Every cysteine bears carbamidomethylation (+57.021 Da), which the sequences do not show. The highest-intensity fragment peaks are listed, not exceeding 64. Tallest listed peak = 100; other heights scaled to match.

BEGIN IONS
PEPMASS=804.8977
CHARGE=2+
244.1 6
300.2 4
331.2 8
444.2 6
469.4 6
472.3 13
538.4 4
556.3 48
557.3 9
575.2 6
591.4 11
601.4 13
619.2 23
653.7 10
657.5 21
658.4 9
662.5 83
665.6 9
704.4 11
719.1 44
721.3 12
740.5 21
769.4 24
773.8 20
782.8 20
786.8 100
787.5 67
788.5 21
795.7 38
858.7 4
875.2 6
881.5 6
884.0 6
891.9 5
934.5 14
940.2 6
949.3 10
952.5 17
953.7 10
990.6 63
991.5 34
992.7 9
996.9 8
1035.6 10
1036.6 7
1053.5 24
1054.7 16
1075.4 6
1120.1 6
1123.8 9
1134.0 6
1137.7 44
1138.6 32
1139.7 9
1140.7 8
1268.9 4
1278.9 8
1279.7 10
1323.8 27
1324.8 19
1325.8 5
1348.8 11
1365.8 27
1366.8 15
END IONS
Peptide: TAIWFWM[Oxidation]TPQSPK
Assignment confidence: 65%
Close rivals: TALWFWM[Oxidation]TPQSPK 30%
Mass alone cannot separate the I and L versions.
Ion assignments, taking the likeliest candidate: y3 331.2, a4 444.2, b4 472.3, y5-18 538.4, y5 556.3, y5+i 557.3, a5 591.4, b5-18 601.4, y6 657.5, y6+i 658.4, y10^2 662.5, y11^2 719.1, precursor-18^2 795.7, b7-18 934.5, b7 952.5, b7+i 953.7, y8 990.6, y8+i 991.5, b8-18 1035.6, b8-18+i 1036.6, b8 1053.5, b8+i 1054.7, y9 1137.7, y9+i 1138.6, b10 1278.9, y10 1323.8, y10+i 1324.8, b11 1365.8, b11+i 1366.8

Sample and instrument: Sample organism: Populus tremula x Populus alba. The study asks whether poplar LYM2 paralogs and PcLYM2-2 splice variants are made as proteins and bind chitin. Leaf protein extracts of soil-grown grey poplar were enriched on chitin magnetic beads, and the pull-downs were separated by SDS-PAGE, digested in-gel and analysed by LC-MS/MS; there is no control group. Sample conditions: strain: INRA 717-1B4; material: leaf; extract: chitin bead affinity pull-down, SDS-PAGE gel slice in-gel tryptic digest. The proteins had been digested by trypsin. Spectra from LTQ Orbitrap Velos. Fragment tolerance: 0.5 m/z.